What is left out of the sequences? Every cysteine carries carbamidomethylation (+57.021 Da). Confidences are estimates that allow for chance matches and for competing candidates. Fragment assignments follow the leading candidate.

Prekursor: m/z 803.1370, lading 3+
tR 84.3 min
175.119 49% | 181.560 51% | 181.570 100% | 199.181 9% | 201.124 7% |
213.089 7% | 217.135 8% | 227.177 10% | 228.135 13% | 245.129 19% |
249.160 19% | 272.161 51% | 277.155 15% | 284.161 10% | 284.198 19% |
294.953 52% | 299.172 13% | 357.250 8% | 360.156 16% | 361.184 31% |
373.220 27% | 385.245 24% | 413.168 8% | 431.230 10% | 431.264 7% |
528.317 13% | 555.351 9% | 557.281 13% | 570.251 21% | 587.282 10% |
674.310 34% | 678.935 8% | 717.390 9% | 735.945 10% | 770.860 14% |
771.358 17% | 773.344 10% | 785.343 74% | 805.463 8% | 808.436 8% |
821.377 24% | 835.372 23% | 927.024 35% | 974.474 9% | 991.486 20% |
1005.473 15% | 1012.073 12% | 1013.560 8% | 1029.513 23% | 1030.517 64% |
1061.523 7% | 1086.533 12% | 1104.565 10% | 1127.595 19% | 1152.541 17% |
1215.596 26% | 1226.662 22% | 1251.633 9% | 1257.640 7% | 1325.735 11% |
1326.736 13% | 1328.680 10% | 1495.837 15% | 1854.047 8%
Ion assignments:
* 175.119 = y1
* 272.161 = b2
* 357.250 = a3
* 373.220 = y3
* 385.245 = b3
* 431.264 = internal FIK(ac)
* 528.317 = internal IK(ac)PF
* 555.351 = b4
* 927.024 = y15(2+)
* 1012.073 = y16(2+)
* 1013.560 = y8
* 1127.595 = y9
* 1226.662 = y10
* 1325.735 = y11
* 1326.736 = y11 iso1
* 1495.837 = y12
Interpretation: TK(ac)IK(ac)PFIK(ac)VVNYNHLLPTR - 90%
Modifications: acetylation on K2, acetylation on K4 and acetylation on K8
Formula: C114H183N29O28
Calculated mass: 2406.3787 Da
Explained intensity: 26%
Residues the ladder does not order: T1-K2, P5-I7, Y12-L16, P17-T18

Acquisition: The biological material was derived from Saccharomyces cerevisiae. Recorded for this sample: material: cells; medium: medium lacking leucine and uracil. The digest was prepared with trypsin. These are HCD spectra acquired on Orbitrap Eclipse.